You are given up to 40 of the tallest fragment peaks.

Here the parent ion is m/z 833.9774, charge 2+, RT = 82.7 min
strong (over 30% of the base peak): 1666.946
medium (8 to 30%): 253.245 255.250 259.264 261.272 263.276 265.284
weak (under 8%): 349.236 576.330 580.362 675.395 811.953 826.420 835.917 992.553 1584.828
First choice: (tmtpro)-AEAVPEVSEK(tmtpro)
How sure: medium, 80%
Close rivals: nothing close
Neutral mass: 1665.940 Da
Assigned peaks: 580.362: y2, 992.553: y6, 576.330: b3, 675.395: b4, 1666.946: parent

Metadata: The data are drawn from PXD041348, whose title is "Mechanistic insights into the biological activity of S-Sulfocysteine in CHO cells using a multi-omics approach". organism=Cricetulus griseus. Sample details: run type: fraction series; strain: CHO-K1 GS; material: cells; extract: tryptic peptides, high pH reversed-phase fraction; fraction: fraction 1. Proteins were digested with trypsin. The experiment used timsTOF Pro as its mass spectrometer.